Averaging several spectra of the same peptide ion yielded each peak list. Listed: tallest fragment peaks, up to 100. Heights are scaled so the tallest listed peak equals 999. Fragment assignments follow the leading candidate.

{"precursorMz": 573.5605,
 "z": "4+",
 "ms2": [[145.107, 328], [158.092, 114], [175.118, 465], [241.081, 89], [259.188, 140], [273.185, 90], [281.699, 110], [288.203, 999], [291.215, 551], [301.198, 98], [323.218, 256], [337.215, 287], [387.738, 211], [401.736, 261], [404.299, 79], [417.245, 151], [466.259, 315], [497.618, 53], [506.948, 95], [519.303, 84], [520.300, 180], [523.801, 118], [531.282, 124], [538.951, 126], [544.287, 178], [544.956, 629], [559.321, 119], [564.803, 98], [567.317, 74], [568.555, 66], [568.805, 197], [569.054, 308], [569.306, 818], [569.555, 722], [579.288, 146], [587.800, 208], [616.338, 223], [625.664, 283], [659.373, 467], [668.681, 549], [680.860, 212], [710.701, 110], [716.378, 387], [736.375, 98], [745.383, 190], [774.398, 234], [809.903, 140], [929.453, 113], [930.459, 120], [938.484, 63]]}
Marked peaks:
145.107  tag ion
158.092  y1-17
175.118  y1
273.185  b2^2
288.203  y2
337.215  b3^2
401.736  b4^2
417.245  y3
466.259  b5^2
523.801  y7^2
544.956  b10^3
559.321  y8^2
569.054  precursor-18^4
569.306  precursor-17^4
569.555  precursor-17^4 M+1
579.288  b7-17^2
587.800  b7^2
616.338  y9^2
625.664  b12^3
659.373  y5
668.681  b13^3
680.860  y10^2
736.375  y11-18^2
745.383  y11^2
774.398  y6
809.903  y12^2
Peptide: [iTRAQ4plex]-K[iTRAQ4plex]QQEEENAK[iTRAQ4plex]DIEEIR
Estimated confidence: 0.99
Other candidates: none found
Modified residues: an iTRAQ 4-plex tag on the N-terminus, an iTRAQ 4-plex tag on K1 and an iTRAQ 4-plex tag on K9; Elemental formula: C88[13C]9H163N26[15N]3O34; Theoretical neutral mass: 2290.2130 Da; Bond coverage: 12 of 14

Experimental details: In terms of species, the sample is from Plasmodium falciparum. How were the ions fragmented? By HCD.